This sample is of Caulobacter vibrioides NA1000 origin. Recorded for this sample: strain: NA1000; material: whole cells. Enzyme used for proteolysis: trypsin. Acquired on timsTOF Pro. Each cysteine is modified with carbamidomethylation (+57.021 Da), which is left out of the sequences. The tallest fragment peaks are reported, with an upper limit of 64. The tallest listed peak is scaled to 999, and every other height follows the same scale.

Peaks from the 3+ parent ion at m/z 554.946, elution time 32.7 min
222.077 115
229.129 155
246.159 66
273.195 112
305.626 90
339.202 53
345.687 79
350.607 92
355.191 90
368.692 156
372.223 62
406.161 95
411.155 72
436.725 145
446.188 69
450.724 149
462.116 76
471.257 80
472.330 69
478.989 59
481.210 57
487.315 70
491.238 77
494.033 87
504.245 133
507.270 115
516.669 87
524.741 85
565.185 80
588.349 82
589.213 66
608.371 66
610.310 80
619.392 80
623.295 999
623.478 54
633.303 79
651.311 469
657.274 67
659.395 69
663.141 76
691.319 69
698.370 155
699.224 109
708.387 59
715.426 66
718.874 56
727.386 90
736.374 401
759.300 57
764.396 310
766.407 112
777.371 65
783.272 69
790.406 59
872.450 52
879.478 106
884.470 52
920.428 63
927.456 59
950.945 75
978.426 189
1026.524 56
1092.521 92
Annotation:
- y2-NH3, 229.129
- y2, 246.159
- b6++, 368.692
- FEE internal, 406.161
- HDDI internal, 481.210
- b4-NH3, 491.238
- y4, 504.245
- b5, 623.295
- y5-H2O, 633.303
- y5, 651.311
- b6, 736.374
- y6, 764.396
- y7, 927.456
Proposed sequence: VRHDDIYLFEEAR (near certain, 99%)
Modifications: none | Explained intensity: 42% | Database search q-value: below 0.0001 | Protein: Uncharacterized protein (CCNA_03199, A0A0H3CE77) | Location: 71-83 | Observed mass: 1661.816 Da | Residues the ladder does not order: V1-D5, A12-R13